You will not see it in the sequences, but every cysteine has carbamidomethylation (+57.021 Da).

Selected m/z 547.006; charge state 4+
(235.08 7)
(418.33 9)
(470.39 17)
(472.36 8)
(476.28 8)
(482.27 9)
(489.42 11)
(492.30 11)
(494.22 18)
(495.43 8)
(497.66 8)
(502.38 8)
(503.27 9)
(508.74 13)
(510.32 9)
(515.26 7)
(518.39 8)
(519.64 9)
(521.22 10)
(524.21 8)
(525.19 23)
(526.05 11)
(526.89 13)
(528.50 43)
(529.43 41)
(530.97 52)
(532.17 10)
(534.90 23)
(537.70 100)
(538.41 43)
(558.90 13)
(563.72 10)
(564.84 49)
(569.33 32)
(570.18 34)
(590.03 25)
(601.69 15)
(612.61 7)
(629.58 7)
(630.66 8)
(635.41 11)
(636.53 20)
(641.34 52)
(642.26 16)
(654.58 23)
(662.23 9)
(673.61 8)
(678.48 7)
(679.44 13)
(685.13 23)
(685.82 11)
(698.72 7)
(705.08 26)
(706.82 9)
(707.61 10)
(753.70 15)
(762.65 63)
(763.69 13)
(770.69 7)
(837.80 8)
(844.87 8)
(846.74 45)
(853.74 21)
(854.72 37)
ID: MM[+15.9949]SQPADTEEGRIEQYKR, 50% or M[+15.9949]MSQPADTEEGRIEQYKR, 50%
From protein: Uncharacterized hydrolase SAV2581 (SAV2581, Q99R57)
Location: 176-193
Taxon: Staphylococcus aureus
Precursor neutral mass: 2183.995 Da
Identified fragments for the first candidate: 762.65 is y12(2+); 564.84 is y14(3+); 846.74 is y14(2+); 705.08 is y11(2+); 590.03 is y9(2+); 654.58 is y10(2+); 636.53 is y16(3+); 494.22 is b4; 662.23 is b6; 476.28 is b4-H2O

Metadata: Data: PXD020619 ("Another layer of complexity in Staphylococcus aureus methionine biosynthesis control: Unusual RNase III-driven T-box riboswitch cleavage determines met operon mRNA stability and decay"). The sample was obtained from Staphylococcus aureus subsp. aureus str. Newman. Protease for the digest: trypsin. Fragmentation used: CID. Fragment tolerance: 0.5 m/z.